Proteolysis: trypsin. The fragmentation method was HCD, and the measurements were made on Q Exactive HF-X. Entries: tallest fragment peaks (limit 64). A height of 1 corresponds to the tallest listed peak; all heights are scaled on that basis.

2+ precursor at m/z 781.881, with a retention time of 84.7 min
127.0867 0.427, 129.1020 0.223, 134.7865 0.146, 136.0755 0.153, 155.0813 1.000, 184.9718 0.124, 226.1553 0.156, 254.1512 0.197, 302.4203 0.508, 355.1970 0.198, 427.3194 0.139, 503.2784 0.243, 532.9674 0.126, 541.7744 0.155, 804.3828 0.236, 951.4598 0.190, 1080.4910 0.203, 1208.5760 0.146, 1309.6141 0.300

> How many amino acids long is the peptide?
13 amino acid residues.

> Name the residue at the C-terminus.
Residue: lysine (K).

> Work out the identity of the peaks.
b2 (155.0813); a2 (127.0867); y10 (1309.6141); y4 (503.2784); y6 (804.3828); y1-H2O (129.1020); y8 (1080.4910); b4 (355.1970); b3 (254.1512); y7 (951.4598); a3 (226.1553); y9 (1208.5760)

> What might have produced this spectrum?
GPVTQEFWDNLEK (firm, 99%)

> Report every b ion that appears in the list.
b2, b3 and b4.

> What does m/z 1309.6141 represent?
The peak at m/z 1309.6141 belongs to y10, i.e. the last 10 residues (TQEFWDNLEK), charge 1+.